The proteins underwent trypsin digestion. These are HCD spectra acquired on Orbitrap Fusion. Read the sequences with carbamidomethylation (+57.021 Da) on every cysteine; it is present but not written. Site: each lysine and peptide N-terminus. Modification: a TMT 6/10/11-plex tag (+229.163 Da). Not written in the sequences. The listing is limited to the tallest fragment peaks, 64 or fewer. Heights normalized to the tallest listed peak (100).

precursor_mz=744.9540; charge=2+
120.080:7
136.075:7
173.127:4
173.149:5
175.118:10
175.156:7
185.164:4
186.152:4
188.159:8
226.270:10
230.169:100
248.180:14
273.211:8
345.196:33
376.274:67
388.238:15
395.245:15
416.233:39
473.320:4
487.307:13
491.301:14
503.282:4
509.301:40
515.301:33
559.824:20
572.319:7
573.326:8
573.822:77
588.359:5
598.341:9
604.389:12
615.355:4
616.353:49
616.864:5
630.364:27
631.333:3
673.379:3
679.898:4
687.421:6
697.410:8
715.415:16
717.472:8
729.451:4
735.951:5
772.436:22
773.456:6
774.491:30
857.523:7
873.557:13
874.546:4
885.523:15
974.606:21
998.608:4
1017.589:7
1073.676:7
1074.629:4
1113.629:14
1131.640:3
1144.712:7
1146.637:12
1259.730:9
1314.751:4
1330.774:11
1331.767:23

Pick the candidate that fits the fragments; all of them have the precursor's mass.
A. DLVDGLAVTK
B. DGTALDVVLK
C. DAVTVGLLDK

Result: C, DAVTVGLLDK. Matched fragment ions of the b and y series: 4 for A, 4 for B and 18 for C.

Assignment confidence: secure
Peak annotations:
230.169: whole tag
345.196: b1+
376.274: y1+
388.238: a2+
416.233: b2+
487.307: a3+
491.301: y2+
515.301: b3+
598.341: b4-H2O+
604.389: y3+
616.353: b4+
687.421: a5+
697.410: b5-H2O+
715.415: b5+
717.472: y4+
735.951: prec-H2O++
772.436: b6+
774.491: y5+
857.523: a7+
873.557: y6+
885.523: b7+
974.606: y7+
998.608: b8+
1073.676: y8+
1113.629: b9+
1144.712: y9+